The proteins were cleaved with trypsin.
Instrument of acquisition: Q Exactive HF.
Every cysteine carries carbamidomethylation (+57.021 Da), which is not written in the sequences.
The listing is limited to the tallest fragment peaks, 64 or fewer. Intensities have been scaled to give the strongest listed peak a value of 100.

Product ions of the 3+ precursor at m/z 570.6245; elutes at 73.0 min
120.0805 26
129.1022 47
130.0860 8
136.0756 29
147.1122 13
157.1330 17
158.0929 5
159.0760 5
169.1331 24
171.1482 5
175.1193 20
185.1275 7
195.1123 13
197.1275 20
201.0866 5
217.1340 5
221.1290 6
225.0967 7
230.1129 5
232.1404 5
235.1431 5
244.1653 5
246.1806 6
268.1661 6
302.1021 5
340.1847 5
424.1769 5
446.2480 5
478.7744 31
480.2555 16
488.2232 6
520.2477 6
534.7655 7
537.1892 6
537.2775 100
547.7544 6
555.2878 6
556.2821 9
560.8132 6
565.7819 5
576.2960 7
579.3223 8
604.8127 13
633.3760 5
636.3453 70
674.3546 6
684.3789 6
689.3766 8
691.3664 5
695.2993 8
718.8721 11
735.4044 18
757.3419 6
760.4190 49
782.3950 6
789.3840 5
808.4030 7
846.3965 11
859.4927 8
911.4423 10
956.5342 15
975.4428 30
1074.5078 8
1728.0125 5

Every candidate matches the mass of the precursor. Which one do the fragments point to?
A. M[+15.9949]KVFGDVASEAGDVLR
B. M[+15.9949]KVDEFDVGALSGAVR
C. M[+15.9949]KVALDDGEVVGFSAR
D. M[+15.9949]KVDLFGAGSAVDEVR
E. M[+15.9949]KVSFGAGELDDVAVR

C fits best. Series b and y, matched ions: 1 for A, 1 for B, 12 for C, 1 for D and 2 for E.

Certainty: 0.98
Annotation: imm(F) at 120.0805 | y1-17 at 158.0929 | y1 at 175.1193 | b4 at 446.2480 | y4 at 480.2555 | b9^2 at 488.2232 | y5-17 at 520.2477 | y5 at 537.2775 | y6 at 636.3453 | b6 at 674.3546 | y7 at 735.4044 | b7 at 789.3840 | b8 at 846.3965 | b9-64 at 911.4423 | b9 at 975.4428 | b10 at 1074.5078